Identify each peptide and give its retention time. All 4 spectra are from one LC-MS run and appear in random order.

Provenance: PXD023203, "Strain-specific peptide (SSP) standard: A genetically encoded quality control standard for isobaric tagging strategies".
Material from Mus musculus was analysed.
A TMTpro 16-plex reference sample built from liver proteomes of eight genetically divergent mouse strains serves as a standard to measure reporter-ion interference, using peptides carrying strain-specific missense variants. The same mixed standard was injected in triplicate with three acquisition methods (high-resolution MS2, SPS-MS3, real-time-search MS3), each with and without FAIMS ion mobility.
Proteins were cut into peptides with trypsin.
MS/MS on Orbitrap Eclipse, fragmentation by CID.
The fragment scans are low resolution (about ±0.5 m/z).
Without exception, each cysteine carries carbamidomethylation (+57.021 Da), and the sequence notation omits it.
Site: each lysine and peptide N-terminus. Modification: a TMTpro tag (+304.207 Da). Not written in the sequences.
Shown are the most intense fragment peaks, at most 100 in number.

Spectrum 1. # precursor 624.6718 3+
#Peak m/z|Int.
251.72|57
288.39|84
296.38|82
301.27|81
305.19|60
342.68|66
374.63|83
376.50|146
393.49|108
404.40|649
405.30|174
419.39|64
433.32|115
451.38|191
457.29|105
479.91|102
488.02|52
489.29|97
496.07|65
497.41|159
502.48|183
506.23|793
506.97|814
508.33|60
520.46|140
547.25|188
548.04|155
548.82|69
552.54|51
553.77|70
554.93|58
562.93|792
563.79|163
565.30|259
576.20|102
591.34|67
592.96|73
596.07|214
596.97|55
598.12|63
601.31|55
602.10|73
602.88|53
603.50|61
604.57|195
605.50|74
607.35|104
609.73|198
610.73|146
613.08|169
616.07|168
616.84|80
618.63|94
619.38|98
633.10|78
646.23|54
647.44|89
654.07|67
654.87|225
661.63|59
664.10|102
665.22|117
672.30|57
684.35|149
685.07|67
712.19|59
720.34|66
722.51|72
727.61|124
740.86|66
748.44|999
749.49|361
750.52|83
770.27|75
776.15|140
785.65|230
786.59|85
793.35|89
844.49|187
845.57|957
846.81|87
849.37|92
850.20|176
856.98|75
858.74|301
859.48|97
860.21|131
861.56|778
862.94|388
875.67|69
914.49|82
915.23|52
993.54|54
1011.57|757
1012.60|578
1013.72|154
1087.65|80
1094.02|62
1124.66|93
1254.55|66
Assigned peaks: 288.39 is y2 +LR | 419.39 is y3 +M | 547.25 is y4 +Q | 684.35 is y5 +H | 393.49 is y6(2+) +T | 914.49 is y7 +E | 1011.57 is y8 +P | 506.23 is y8(2+) | 1124.66 is y9 +L | 562.93 is y9(2+) | 433.32 is b1 +Q | 520.46 is b2 +S | 619.38 is b3 +V | 748.44 is b4 +E | 861.56 is b5 +L | 479.91 is b6(2+) +P | 1087.65 is b7 +E | 727.61 is b10(2+) +THQ | 849.37 is b12(2+) +ML | 993.54 is y8-H2O | 497.41 is y8-H2O(2+) | 844.49 is b5-NH3 | 591.34 is a3 | 749.49 is b4 isotope | 1012.60 is y8 isotope
Sequence: QSVELPETHQMLR
Estimated probability: 99%
Other candidates: -
tR = 58.2 min

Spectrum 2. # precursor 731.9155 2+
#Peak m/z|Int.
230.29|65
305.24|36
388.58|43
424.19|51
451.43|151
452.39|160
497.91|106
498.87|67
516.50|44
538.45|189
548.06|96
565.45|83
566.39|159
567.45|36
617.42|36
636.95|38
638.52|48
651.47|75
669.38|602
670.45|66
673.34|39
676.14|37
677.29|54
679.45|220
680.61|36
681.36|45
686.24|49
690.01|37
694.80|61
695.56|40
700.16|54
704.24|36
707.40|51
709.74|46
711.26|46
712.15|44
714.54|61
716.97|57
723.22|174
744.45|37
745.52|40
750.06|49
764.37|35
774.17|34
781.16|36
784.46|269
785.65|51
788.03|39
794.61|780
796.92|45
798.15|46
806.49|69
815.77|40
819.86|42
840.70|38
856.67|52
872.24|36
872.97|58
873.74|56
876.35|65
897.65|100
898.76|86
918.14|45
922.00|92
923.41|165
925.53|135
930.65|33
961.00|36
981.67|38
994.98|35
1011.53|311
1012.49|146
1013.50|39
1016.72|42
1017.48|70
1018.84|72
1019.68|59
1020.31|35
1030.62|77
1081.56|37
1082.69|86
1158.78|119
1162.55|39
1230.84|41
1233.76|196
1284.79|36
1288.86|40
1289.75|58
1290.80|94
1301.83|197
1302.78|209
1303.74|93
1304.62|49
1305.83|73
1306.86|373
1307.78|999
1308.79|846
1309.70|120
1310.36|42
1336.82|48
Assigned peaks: 451.43 is y1 +K | 669.38 is y3 +MS | 784.46 is y4 +D | 897.65 is y5 +I | 1011.53 is y6 +N | 452.39 is b1 +F | 566.39 is b2 +N | 679.45 is b3 +I | 794.61 is b4 +D | 925.53 is b5 +M | 538.45 is y2 or a2 | 723.22 is prec-H2O(2+) | 567.45 is b2 isotope | 670.45 is y3 isotope | 680.61 is b3 isotope | 785.65 is y4 isotope
Sequence: FNIDMSK
Estimated probability: 99%
Other candidates: -
tR = 83.2 min

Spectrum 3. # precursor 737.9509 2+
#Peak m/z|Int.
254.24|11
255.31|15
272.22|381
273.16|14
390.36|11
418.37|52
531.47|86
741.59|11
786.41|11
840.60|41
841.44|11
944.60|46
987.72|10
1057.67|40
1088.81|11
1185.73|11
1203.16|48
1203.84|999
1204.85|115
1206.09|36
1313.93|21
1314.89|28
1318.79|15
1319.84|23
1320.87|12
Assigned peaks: 272.22 is y2 +PR | 944.60 is y8 | 1057.67 is y9 +L | 418.37 is b1 +I | 531.47 is b2 +L | 741.59 is b4 +PL | 840.60 is b5 +V | 987.72 is b6 +F | 1088.81 is b7 +T | 1203.84 is b8 +D | 254.24 is y2-H2O | 390.36 is a1 | 841.44 is b5 isotope | 1204.85 is b8 isotope
Sequence: ILPLVFTDPR
Estimated probability: 99%
Other candidates: -
tR = 85.9 min

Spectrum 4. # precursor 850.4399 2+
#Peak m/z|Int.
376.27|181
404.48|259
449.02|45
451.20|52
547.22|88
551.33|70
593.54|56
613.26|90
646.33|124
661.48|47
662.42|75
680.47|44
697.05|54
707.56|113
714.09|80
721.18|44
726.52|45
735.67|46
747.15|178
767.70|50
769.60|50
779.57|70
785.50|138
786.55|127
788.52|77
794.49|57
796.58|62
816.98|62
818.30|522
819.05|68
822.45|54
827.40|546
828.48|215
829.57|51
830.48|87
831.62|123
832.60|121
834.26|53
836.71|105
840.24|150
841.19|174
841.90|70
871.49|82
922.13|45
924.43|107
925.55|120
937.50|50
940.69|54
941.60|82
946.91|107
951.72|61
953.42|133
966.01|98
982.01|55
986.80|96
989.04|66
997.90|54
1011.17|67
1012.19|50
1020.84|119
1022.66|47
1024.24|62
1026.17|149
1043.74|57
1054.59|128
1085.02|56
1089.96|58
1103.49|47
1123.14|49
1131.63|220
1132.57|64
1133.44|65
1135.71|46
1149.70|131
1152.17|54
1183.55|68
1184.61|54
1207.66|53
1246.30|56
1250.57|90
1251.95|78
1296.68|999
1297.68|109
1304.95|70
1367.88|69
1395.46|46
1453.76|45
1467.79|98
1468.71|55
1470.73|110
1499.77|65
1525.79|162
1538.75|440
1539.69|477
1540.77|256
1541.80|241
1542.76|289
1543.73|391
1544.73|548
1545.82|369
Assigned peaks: 646.33 is y8 | 1149.70 is y12 | 1296.68 is y13 +F | 551.33 is b2 +VF | 680.47 is b3 +T(+27.99) | 953.42 is b5 +SW | 1054.59 is b6 +T | 1367.88 is b11 | 1525.79 is b13 +AS | 1131.63 is y12-H2O | 662.42 is b3-H2O | 1207.66 is b9-H2O | 376.27 is a1 | 925.55 is a5 | 404.48 is b1 or y4 | 1297.68 is y13 isotope
Sequence: VFT(+27.99)SWTGGGAAASR
Estimated probability: 85%
Other candidates: -
tR = 80.8 min